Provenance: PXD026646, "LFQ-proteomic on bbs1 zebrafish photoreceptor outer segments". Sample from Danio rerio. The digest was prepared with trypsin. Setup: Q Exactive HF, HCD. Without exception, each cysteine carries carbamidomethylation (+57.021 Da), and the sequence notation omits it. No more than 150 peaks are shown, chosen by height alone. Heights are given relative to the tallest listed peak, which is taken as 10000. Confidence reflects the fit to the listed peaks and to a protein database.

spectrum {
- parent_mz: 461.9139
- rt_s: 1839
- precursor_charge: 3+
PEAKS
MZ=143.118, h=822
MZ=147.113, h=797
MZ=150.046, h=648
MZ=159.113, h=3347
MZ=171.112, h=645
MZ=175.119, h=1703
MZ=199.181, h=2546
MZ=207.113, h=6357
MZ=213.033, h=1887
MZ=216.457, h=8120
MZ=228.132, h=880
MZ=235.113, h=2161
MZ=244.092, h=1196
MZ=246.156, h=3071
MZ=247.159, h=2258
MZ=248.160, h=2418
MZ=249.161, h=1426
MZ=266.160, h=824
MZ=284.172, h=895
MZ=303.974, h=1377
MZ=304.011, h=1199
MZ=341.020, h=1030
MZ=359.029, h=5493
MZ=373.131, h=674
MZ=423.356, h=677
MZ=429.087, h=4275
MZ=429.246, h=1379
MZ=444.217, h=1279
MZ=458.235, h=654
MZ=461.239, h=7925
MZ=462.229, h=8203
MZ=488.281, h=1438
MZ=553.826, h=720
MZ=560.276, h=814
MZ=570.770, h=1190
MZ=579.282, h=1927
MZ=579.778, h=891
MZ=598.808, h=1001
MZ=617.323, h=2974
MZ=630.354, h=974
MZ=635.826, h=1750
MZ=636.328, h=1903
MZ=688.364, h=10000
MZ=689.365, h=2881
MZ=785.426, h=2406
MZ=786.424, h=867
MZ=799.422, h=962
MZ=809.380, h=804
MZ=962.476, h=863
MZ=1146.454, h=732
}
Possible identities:
* ILNEEPKFEHK - 99%
Elemental formula: C63H98N16O19 | Monoisotopic mass: 1382.7194 Da | Mass error: +0.3 ppm | Bond coverage: 7 of 10 | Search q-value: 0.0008 | Source protein: Rhodopsin kinase grk7a (grk7a, Q49HM9) | Location: 404-414 | Taxon: Danio rerio | Order not fixed by the main ion series: N3-E5, P6-K7
Marked peaks: y3^2 at 207.11, a2 at 199.18, y6 at 785.43, y9^2 at 579.28, y10^2 iso1 at 636.33, y10^2 at 635.83, y9-NH3^2 at 570.77, y2 at 284.17, y9^2 iso1 at 579.78, y6 iso1 at 786.42, y2-H2O at 266.16, y4 at 560.28, y1 at 147.11